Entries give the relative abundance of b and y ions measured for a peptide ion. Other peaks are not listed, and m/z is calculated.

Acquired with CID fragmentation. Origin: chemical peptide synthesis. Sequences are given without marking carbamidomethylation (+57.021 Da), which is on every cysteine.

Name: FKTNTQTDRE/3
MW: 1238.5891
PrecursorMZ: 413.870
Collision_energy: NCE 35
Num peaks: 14
260.622 9 y4^2+
276.171 18 b2
296.658 14 b5^2+
304.162 9 y2
324.651 9 y5^2+
360.687 45 b6^2+
375.175 14 y6^2+
419.188 9 y3
482.720 23 y8^2+
491.261 9 b4
520.236 100 y4
546.768 18 y9^2+
592.309 9 b5
648.295 9 y5

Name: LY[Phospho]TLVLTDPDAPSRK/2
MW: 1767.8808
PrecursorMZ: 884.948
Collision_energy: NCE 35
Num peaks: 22
357.121 8 b2
458.169 9 b3
487.299 9 y4
558.336 36 y5
571.253 11 b4
656.367 2 y12^2+
670.321 21 b5
673.363 1 y6
706.891 9 y13^2+
770.416 100 y7
783.405 14 b6
811.895 4 b14^2+
828.406 3 y14^2+
986.490 28 y9
999.480 25 b8
1099.574 48 y10
1198.643 10 y11
1211.560 10 b10
1282.597 6 b11
1311.727 4 y12
1412.774 2 y13
1622.783 2 b14

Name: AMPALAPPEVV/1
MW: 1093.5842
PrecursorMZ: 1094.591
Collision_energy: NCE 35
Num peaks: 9
443.250 3 y4
540.303 100 y5
555.296 4 b6
611.340 10 y6
652.349 3 b7
724.424 3 y7
878.444 5 b9
892.514 20 y9
977.512 40 b10

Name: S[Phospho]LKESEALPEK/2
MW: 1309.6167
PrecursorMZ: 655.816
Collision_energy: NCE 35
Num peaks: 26
276.155 5 y2
313.133 4 b5^2+
373.208 100 y3
377.655 1 b6^2+
387.206 1 y7^2+
409.185 6 b3
413.173 52 b7^2+
451.727 2 y8^2+
469.715 3 b8^2+
486.292 19 y4
515.774 56 y9^2+
518.242 2 b9^2+
538.227 7 b4
557.329 47 y5
572.316 57 y10^2+
582.763 4 b10^2+
625.259 15 b5
686.372 10 y6
754.302 4 b6
773.404 33 y7
825.339 5 b7
902.447 88 y8
938.423 24 b8
1030.542 3 y9
1035.476 2 b9
1164.518 5 b10